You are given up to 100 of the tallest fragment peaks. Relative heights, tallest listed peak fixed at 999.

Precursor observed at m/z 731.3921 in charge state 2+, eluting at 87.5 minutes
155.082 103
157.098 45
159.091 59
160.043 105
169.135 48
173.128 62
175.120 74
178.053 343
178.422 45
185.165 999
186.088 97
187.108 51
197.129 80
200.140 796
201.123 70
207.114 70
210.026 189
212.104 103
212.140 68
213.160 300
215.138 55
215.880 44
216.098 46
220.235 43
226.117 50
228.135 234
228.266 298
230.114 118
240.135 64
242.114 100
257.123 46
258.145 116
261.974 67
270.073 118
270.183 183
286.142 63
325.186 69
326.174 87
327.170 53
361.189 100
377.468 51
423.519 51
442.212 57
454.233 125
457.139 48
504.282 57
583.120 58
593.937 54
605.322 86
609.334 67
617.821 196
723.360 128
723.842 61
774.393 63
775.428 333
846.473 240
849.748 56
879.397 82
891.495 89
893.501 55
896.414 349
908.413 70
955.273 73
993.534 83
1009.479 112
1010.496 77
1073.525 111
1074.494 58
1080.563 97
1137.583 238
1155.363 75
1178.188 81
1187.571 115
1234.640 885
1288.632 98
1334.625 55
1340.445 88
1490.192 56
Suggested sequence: (cam)-VAPGSFAGLTELSR (85%)
Theoretical neutral mass: 1460.7623 Da | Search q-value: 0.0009 | Precursor neutral mass: 1460.770 Da
Peak annotations:
175.120: y1
504.282: y4
605.322: y5
775.428: y7
846.473: y8
993.534: y9
1080.563: y10
1137.583: y11
1234.640: y12
617.821: y12^2+
157.098: b1
228.135: b2
325.186: b3
1288.632: y13-NH3
200.140: a2
226.117: internal-APG
242.114: internal-PGS

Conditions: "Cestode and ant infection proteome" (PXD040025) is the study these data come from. This sample is of Temnothorax nylanderi origin. Haemolymph in ammonium bicarbonate, reduced (DTT), alkylated (iodoacetamide), LysC/trypsin digested, C18 StageTip; nanoLC 50 cm C18, 90 min gradient, Orbitrap Exploris 480 Top20 DDA with HCD. The protease here was trypsin. Ion dissociation was performed by HCD.